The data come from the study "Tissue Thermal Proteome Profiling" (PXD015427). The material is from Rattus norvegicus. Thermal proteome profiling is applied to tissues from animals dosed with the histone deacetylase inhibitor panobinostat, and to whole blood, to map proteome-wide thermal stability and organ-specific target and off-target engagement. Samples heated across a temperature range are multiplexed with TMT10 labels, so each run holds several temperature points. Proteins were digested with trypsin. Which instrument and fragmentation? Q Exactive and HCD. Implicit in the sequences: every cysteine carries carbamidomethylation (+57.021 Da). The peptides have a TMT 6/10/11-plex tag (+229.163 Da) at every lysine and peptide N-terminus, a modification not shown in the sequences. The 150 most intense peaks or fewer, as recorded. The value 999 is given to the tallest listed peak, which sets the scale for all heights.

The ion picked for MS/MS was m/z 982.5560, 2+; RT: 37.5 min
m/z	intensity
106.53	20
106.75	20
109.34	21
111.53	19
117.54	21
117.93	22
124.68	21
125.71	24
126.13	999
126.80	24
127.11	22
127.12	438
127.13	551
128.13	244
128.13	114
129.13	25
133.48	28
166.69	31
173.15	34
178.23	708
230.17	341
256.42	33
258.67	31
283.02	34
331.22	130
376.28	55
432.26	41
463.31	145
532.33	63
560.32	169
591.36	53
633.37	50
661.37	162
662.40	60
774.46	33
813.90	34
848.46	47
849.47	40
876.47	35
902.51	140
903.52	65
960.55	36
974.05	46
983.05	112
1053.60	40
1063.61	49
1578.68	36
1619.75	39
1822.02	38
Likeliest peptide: TTQTLQTLGEAQSK
Confidence: 0.99
Could also be: -
Molecular formula: C78[13C]8H148N20[15N]2O29 | Protein match: Myb-binding protein 1A (Mybbp1a, O35821) | Species: Rattus norvegicus | Measured neutral mass: 1963.097 Da | Stretches of unproven order: T7-L8, G9-E10
Peak identities: 126.13 is reporter, 127.12 is reporter, 127.13 is reporter, 128.13 is reporter, 128.13 is reporter, 129.13 is reporter, 230.17 is whole tag, 331.22 is b1, 376.28 is y1, 432.26 is b2, 463.31 is y2, 532.33 is a3, 560.32 is b3, 591.36 is y3, 633.37 is a4, 661.37 is b4, 662.40 is y4, 774.46 is b5, 848.46 is y6, 849.47 is y6 M+1, 902.51 is b6, 903.52 is b6 M+1, 974.05 is prec-NH3 2+